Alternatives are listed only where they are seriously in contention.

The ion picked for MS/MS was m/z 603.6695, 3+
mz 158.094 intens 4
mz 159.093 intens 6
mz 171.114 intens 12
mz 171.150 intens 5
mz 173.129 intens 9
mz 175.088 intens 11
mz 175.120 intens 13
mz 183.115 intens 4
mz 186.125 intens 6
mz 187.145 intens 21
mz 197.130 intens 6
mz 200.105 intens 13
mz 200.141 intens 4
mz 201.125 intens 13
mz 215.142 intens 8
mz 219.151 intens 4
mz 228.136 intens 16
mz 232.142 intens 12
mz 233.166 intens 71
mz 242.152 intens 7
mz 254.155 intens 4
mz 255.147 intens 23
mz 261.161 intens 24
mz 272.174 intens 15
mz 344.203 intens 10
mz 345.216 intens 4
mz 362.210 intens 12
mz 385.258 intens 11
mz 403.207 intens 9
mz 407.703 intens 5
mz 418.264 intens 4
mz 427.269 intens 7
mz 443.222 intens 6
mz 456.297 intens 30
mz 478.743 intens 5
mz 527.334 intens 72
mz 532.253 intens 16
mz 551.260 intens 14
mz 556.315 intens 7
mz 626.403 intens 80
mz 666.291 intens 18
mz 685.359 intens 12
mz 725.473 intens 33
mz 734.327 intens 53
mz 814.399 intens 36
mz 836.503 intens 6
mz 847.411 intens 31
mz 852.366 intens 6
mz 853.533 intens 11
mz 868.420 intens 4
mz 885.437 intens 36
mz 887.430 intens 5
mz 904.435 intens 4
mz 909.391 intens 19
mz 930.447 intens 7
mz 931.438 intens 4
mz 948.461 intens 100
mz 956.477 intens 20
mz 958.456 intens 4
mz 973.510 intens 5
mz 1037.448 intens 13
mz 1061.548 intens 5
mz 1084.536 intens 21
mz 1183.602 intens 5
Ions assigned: y1 = 175.12 | y2 = 272.17 | y3 = 385.26 | y4 = 456.30 | y5 = 527.33 | y6 = 626.40 | y7 = 725.47 | y8 = 853.53 | b3 = 427.27 | b4 = 556.32 | b5 = 685.36 | b6 = 814.40 | b6++ = 407.70 | b7 = 885.44 | b7++ = 443.22 | b8 = 956.48 | b8++ = 478.74 | b9 = 1084.54 | b10 = 1183.60 | y1-NH3 = 158.09 | y2-NH3 = 255.15 | y8-NH3 = 836.50 | internal VA = 171.11 | internal AQ = 200.11 | internal QV-CO = 200.14 | internal QV = 228.14 | internal IQ = 242.15
Candidate peptides:
1. K(cam)IQEEEAAQVVAALPR: high
Modifications: carbamidomethylation on K1
From protein: Vitellogenin (A0A8R2M827)
Protein positions: 525-540
Residues the ladder does not order: K1-Q3

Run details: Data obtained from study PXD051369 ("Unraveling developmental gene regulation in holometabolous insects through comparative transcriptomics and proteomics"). The analysed material came from Bombyx mori. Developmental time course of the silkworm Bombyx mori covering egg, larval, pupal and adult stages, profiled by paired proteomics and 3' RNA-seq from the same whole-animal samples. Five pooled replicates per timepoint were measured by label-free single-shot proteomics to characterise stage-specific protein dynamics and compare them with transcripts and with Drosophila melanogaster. Recorded for this sample: material: whole animal; time: egg, freshly laid (white); stage: egg. The protein sample was treated with trypsin for digestion. Spectra were acquired by HCD fragmentation; the instrument was Orbitrap Exploris 480.